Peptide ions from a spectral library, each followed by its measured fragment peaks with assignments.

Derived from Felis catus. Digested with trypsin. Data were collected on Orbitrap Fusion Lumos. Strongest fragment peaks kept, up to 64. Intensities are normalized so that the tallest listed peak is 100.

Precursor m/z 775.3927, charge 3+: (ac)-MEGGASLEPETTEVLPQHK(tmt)
- [102.054,9] = immonium E
- [110.071,4] = immonium H
- [120.080,5]
- [136.075,5]
- [146.063,7] = a1
- [173.127,8] = int SL-CO
- [174.058,11] = b1
- [175.118,5]
- [178.236,16]
- [187.071,4] = int EG
- [198.087,8]
- [201.122,7] = int SL
- [209.091,4] = int EP-H2O
- [227.102,9] = int EP
- [230.169,20] = whole tag
- [244.092,12] = int EGG
- [269.123,4]
- [276.166,15]
- [303.100,9] = b2
- [310.138,4] = int PET-H2O
- [314.134,4]
- [314.194,5]
- [328.149,10] = int PET
- [360.121,22] = b3
- [366.139,5]
- [367.228,6]
- [369.724,9] = y4++
- [376.274,28] = y1
- [384.149,5]
- [388.226,5]
- [417.142,36] = b4
- [443.742,13]
- [471.217,4]
- [488.181,6] = b5
- [493.781,5]
- [513.333,25] = y2
- [514.294,7]
- [522.220,7]
- [540.226,5]
- [545.310,8]
- [557.201,12] = b6-H2O
- [558.239,11] = int PETTE
- [627.377,9]
- [629.311,5]
- [641.391,7] = y3
- [648.276,6]
- [655.289,5]
- [655.380,7]
- [657.306,10] = int PETTEV
- [674.401,5]
- [703.406,5]
- [737.443,6]
- [738.443,100] = y4
- [754.417,13] = y11++
- [758.420,8]
- [766.467,5]
- [851.526,27] = y5
- [886.471,9]
- [950.594,7] = y6
- [987.545,4]
- [1014.497,10]
- [1084.559,4]
- [1181.674,5]
- [1507.818,8] = y11
Chance of being right: 99%

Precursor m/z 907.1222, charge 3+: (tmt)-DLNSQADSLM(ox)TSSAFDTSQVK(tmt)
- [110.071,5]
- [120.080,18] = immonium F
- [138.054,5]
- [141.665,6]
- [168.457,5]
- [175.118,8]
- [178.237,20]
- [185.091,10]
- [213.087,7]
- [230.169,25] = whole tag
- [248.180,7]
- [249.089,9] = int M(ox)T
- [256.092,8]
- [291.214,5]
- [345.197,9] = b1
- [369.222,9]
- [376.275,100] = y1
- [385.204,8]
- [385.695,9]
- [429.729,20]
- [458.279,9] = b2
- [470.222,6]
- [475.343,52] = y2
- [478.734,6]
- [486.237,7]
- [487.243,15]
- [521.751,19]
- [530.758,26]
- [558.353,7]
- [560.775,7]
- [564.299,7]
- [572.323,25] = b3
- [578.296,10]
- [580.318,15]
- [603.401,36] = y3
- [659.355,17] = b4
- [660.819,11]
- [679.388,8]
- [680.390,11]
- [690.433,33] = y4
- [759.417,10] = a5
- [787.413,36] = b5
- [791.480,37] = y5
- [843.408,8]
- [858.452,33] = b6
- [875.403,12]
- [875.489,11]
- [891.462,15]
- [971.475,7]
- [973.475,52] = b7
- [1035.556,11] = y7-H2O
- [1042.497,32] = b8-H2O
- [1053.574,47] = y7
- [1060.507,49] = b8
- [1124.616,12] = y8
- [1145.593,15] = a9
- [1155.579,12] = b9-H2O
- [1156.568,8] = b9-NH3
- [1173.590,39] = b9
- [1211.645,20] = y9
- [1298.679,8] = y10
- [1320.627,10] = b10
- [1399.732,9] = y11
- [1955.594,7]
Chance of being right: 99%

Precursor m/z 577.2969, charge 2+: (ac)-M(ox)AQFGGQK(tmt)
- [110.071,6]
- [111.916,2]
- [112.884,2]
- [113.668,2]
- [116.017,3]
- [119.898,3]
- [120.077,3]
- [120.080,44] = immonium F
- [120.143,2]
- [133.043,6]
- [160.620,4]
- [162.069,3]
- [165.094,5]
- [165.102,50]
- [178.241,7]
- [191.117,8]
- [217.096,5]
- [230.170,23] = whole tag
- [246.126,9]
- [248.180,4]
- [280.111,10]
- [291.079,14]
- [308.105,34]
- [347.081,4]
- [362.263,4]
- [370.120,5]
- [376.238,4]
- [376.247,5]
- [376.275,39] = y1
- [389.148,8] = b3
- [447.312,20]
- [504.333,44] = y2
- [544.839,11]
- [545.341,100]
- [559.666,4]
- [601.348,10] = y4-NH3
- [618.376,45] = y4
- [716.379,14]
- [733.403,53]
- [828.477,4]
- [829.461,7]
- [846.486,47]
- [902.147,4]
- [932.546,5]
- [933.545,5]
Chance of being right: 98%

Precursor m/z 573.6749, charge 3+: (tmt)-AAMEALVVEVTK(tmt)
- [102.054,4] = immonium E
- [110.071,7]
- [120.080,19]
- [136.075,12]
- [171.149,7] = int VV-CO
- [178.241,6]
- [185.164,4]
- [199.143,4] = int VV
- [201.123,11] = int VT
- [215.138,4]
- [219.133,5]
- [229.118,14] = int VE
- [230.170,29] = whole tag
- [239.165,4] = y2++
- [242.113,9]
- [327.202,12]
- [329.238,5]
- [343.254,8]
- [352.185,12]
- [355.197,9]
- [356.163,8]
- [359.212,4]
- [376.275,55] = y1
- [408.727,19]
- [433.296,4]
- [438.234,5]
- [444.264,7]
- [456.337,6]
- [458.262,10]
- [460.260,11]
- [472.292,7]
- [472.316,9]
- [474.295,8]
- [477.323,74] = y2
- [489.359,4]
- [490.318,12]
- [502.287,5]
- [503.282,6] = b3
- [536.304,5]
- [543.368,6]
- [545.313,6]
- [545.367,9]
- [559.352,4]
- [571.367,4]
- [576.391,42] = y3
- [603.401,5]
- [632.326,31] = b4
- [687.421,4] = y4-H2O
- [690.432,11]
- [691.436,16]
- [702.359,6]
- [703.362,100] = b5
- [703.431,6]
- [705.433,43] = y4
- [707.435,8]
- [778.469,6]
- [786.493,6] = y5-H2O
- [788.451,6] = a6
- [804.501,26] = y5
- [815.447,6]
- [816.446,100] = b6
- [903.572,5] = y6
- [915.515,44] = b7
- [1014.588,6] = b8
Chance of being right: 99%

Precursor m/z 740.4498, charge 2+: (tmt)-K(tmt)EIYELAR
- [105.434,3]
- [108.714,2]
- [108.812,3]
- [110.071,3]
- [110.322,2]
- [110.339,2]
- [113.318,3]
- [117.575,3]
- [133.269,3]
- [139.978,3]
- [158.092,5] = y1-NH3
- [175.118,18] = y1
- [182.915,3]
- [188.159,4]
- [195.186,4]
- [202.061,3]
- [205.951,3]
- [230.170,22] = whole tag
- [246.156,4] = y2
- [277.089,4]
- [282.011,4]
- [311.486,4]
- [318.001,4]
- [348.315,4]
- [359.240,15] = y3
- [363.338,4]
- [373.910,4]
- [415.282,6]
- [496.286,6]
- [496.813,8] = b4++
- [547.337,15]
- [561.334,26] = b5++
- [576.626,4]
- [587.361,4]
- [587.425,6] = b1
- [601.358,6]
- [603.879,5]
- [617.874,19] = b6++
- [639.619,5]
- [653.394,14] = b7++
- [661.884,9]
- [708.435,6]
- [710.437,13]
- [716.469,7] = b2
- [731.937,31] = precursor-NH3++
- [764.431,9] = y6
- [829.552,9] = b3
- [893.471,7] = y7
- [992.620,7] = b4
- [1093.664,6] = a5
- [1121.661,17] = b5
- [1148.648,6]
- [1234.742,13] = b6
- [1250.729,9]
- [1304.743,9]
- [1305.753,21]
- [1322.762,100]
- [1325.773,11]
Chance of being right: 99%

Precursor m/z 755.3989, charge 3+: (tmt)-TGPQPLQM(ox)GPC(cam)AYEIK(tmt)
- [110.071,28]
- [118.125,10]
- [118.299,12]
- [120.081,15]
- [121.838,10]
- [136.075,17] = immonium Y
- [158.217,13]
- [178.239,43]
- [181.097,12]
- [181.107,14]
- [199.569,14]
- [208.725,12]
- [222.215,13]
- [230.170,74] = whole tag
- [243.844,14]
- [248.181,33]
- [267.309,13]
- [290.535,14]
- [376.276,67] = y1
- [379.168,14]
- [384.189,13]
- [388.238,16] = b2
- [407.115,15]
- [415.529,18]
- [438.331,16]
- [489.360,35] = y2
- [491.162,13]
- [600.397,16] = y3-H2O
- [613.351,91] = b4
- [616.355,17]
- [618.401,47] = y3
- [620.025,15]
- [660.387,40]
- [689.921,45]
- [723.429,100]
- [734.089,64]
- [739.933,30]
- [750.398,19]
- [781.465,39] = y4
- [795.492,26]
- [852.503,21] = y5
- [879.174,17]
- [951.542,20] = b7
- [1024.623,27]
- [1054.555,16]
- [1095.672,37]
- [1155.599,21] = b9
- [1166.601,28] = y8
- [1352.728,16]
- [1355.728,16]
- [1441.351,15]
Chance of being right: 99%